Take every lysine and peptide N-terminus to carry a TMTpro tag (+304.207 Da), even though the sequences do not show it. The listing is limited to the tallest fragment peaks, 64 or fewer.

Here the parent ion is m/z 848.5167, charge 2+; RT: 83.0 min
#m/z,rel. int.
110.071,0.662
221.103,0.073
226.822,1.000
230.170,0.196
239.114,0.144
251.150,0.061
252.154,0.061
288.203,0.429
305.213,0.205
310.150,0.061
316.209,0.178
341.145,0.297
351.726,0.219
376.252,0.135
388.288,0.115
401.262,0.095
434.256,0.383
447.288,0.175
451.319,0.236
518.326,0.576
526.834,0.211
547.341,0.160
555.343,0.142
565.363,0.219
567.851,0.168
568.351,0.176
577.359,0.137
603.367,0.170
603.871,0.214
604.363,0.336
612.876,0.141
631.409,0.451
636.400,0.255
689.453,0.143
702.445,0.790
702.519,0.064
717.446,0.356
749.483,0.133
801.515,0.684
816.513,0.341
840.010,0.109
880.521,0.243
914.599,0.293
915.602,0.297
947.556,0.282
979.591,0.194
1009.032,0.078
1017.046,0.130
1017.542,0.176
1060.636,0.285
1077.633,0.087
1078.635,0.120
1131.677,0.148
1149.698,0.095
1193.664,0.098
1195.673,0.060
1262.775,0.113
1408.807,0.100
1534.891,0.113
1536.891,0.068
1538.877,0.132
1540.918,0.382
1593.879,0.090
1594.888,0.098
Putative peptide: ELGIVMLANK [near certain, 99%]
Calculated mass: 1695.0250 Da | Cleavages seen: 9 of 9
Peak labels: 451.319 (y1+) | 565.363 (y2+) | 636.400 (y3+) | 749.483 (y4+) | 880.521 (y5+) | 979.591 (y6+) | 1149.698 (y8+) | 1262.775 (y9+) | 434.256 (b1+) | 547.341 (b2+) | 604.363 (b3+) | 717.446 (b4+) | 816.513 (b5+) | 947.556 (b6+) | 1060.636 (b7+) | 1131.677 (b8+) | 689.453 (a4+) | 840.010 (precursor-NH3++) | 305.213 (cleaved tag)

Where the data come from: Peptides were generated by digestion with trypsin. The peptides were measured on Orbitrap Fusion Lumos.